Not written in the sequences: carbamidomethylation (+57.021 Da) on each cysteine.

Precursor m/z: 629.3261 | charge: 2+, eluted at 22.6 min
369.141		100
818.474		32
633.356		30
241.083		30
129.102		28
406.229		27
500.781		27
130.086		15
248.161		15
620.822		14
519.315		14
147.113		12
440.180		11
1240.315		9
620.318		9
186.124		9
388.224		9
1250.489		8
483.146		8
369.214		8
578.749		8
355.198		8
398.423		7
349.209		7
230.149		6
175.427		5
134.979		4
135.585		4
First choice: [Gln->pyro-Glu]-QEQAGKNLGTTK - 99%
Monoisotopic mass: 1256.6361 Da | Precursor mass error: +1.2 ppm | Share of listed intensity explained: 82% | Bond coverage: 9 of 11 | From protein: Adenylosuccinate synthetase isozyme 2 (ADSS2, P30520) | Location: 152-163 | Taxon: Homo sapiens | Measured neutral mass: 1256.638 Da | Residues whose order the peaks leave open: Q1-E2, G5-K6
Ions assigned: 369.14 [b3+], 818.47 [y8+], 633.36 [y6+], 241.08 [b2+], 129.10 [y1-H2O+], 406.23 [y4+], 500.78 [y10-NH3++], 130.09 [y1-NH3+], 248.16 [y2+], 519.32 [y5+], 147.11 [y1+], 440.18 [b4+], 620.32 [p-H2O++], 186.12 [int(GK)], 388.22 [y4-H2O+], 349.21 [y3+], 230.15 [y2-H2O+]

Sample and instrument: Origin (species): Homo sapiens. Enzyme used for proteolysis: trypsin. MS/MS fragmentation: HCD.